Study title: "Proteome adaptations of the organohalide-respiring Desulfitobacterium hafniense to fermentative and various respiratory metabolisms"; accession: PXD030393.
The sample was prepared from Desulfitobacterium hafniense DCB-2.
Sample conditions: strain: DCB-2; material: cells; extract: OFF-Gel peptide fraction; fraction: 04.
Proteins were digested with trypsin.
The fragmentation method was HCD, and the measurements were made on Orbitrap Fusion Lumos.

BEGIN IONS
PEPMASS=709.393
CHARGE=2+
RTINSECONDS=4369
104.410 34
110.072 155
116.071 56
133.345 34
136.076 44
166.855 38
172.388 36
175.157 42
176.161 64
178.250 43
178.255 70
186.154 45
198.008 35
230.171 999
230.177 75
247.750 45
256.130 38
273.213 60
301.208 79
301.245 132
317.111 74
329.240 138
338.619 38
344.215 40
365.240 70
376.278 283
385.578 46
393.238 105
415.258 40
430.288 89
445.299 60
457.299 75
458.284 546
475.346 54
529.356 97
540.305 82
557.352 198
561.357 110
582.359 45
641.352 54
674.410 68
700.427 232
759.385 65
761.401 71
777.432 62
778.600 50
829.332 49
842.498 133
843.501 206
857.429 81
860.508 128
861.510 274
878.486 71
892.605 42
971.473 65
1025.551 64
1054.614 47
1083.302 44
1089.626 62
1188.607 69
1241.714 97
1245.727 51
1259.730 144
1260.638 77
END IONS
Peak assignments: 136.076 [immonium Y]; 230.171 [intact tag]; 365.240 [a1]; 376.278 [y1]; 393.238 [b1]; 430.288 [y2-NH3]; 540.305 [b2]; 561.357 [y3]; 641.352 [b3]; 777.432 [y5]; 857.429 [b5]; 878.486 [y6]; 971.473 [b6]; 1025.551 [y7]
Matches:
1. [TMT6plex]-YFTTDNAK[TMT6plex] (prob. 99%)
Modifications: a TMT 6/10/11-plex tag on the N-terminus and a TMT 6/10/11-plex tag on K8
Theoretical neutral mass: 1416.7655 Da
Cleavages seen: 6 of 7
Residues whose order the peaks leave open: T4-D5